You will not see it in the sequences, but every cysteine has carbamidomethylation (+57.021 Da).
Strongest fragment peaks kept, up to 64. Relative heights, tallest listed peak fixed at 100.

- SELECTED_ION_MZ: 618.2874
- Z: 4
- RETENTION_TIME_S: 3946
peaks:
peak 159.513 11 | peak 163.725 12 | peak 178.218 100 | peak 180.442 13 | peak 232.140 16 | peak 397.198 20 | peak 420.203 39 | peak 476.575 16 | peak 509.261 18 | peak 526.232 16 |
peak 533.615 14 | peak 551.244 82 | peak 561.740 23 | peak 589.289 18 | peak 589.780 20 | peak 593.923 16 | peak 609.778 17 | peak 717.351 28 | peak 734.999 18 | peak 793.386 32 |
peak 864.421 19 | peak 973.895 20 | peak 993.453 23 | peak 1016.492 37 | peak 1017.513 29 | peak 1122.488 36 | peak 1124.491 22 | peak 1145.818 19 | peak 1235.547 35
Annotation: 420.203 [y(3)]; 551.244 [y(4)]; 793.386 [y(5)]; 397.198 [y(5)^2+]; 864.421 [y(6)]; 993.453 [y(7)]; 1122.488 [y(8)]; 561.740 [b(10)^2+]; 1235.547 [b(11)]; 609.778 [y(9)-NH3^2+]
Leading candidate: GPNCIEHNEALLEEAK[+114.0429]MMNR
Conf.: fairly high
Not ruled out: none in contention
Modified residues: a diglycine remnant of ubiquitin on K16
Theoretical neutral mass: 2469.1199 Da
Precursor mass error: +0.2 ppm
Intensity explained: 43%
Backbone bonds with an ion: 8 of 19
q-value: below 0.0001
Source protein: Receptor-interacting serine/threonine-protein kinase 1 (RIPK1, Q13546)
Protein's organism: Homo sapiens
Order taken from the database: G1-A10, M18-R20

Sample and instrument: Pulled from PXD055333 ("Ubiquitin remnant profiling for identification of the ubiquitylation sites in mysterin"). Source organism: Homo sapiens. Sample details: strain: HEK293T; material: cells; extract: K-ε-GG ubiquitin remnant peptide enrichment. The protein sample was treated with trypsin for digestion. MS/MS on Orbitrap Fusion Lumos, fragmentation by HCD.